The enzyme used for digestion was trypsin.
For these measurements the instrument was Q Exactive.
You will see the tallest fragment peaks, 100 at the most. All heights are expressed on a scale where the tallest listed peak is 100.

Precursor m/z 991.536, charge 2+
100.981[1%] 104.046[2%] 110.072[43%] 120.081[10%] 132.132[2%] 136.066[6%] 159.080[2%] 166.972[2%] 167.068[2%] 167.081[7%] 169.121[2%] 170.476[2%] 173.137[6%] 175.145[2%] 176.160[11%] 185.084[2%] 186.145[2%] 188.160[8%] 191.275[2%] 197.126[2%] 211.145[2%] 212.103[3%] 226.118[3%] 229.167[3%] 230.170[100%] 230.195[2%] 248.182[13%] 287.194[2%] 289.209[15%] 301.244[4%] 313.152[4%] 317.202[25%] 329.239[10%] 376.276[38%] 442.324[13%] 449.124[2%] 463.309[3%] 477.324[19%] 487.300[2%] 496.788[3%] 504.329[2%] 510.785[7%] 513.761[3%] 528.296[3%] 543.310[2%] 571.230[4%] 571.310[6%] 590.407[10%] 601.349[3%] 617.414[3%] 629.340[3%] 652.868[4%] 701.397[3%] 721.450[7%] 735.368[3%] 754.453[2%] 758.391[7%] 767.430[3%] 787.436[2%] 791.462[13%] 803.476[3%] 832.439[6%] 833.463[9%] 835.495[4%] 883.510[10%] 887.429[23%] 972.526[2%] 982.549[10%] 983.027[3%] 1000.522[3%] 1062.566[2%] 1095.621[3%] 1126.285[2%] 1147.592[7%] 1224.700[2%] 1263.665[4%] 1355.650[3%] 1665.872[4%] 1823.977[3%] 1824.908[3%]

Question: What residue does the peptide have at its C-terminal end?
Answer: K = lysine.

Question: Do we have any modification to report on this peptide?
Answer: Yes, list a TMT 6/10/11-plex tag on the N-terminus and a TMT 6/10/11-plex tag on K13.

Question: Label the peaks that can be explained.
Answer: y1 +K[TMT6plex] at 376.276 | y2 +T at 477.324 | y3 +L at 590.407 | y4 +M at 721.450 | y5 +N at 835.495 | y6 +F at 982.549 | y8 +EI at 1224.700 | y12 at 1665.872 | b1 +[TMT6plex]-S at 317.202 | b3 +PN at 528.296 | b4 +T at 629.340 | b5 +E at 758.391 | b6 +E at 887.429 | b7 +I at 1000.522 | b8 +F at 1147.592 | a1 at 289.209 | a4 at 601.349 | a7 at 972.526 | precursor-NH3++ at 983.027 | internal-PNT at 313.152 | Imm-F at 120.081 | tag ion at 230.170

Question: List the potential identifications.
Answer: [TMT6plex]-SPNTEEIFNMLTK[TMT6plex]
Confidence: 99%

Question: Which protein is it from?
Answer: Transcription elongation factor SPT6 (SUPT6H, Q7KZ85), residues 1143 to 1155.

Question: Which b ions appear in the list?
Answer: b1, b3, b4, b5, b6, b7 and b8.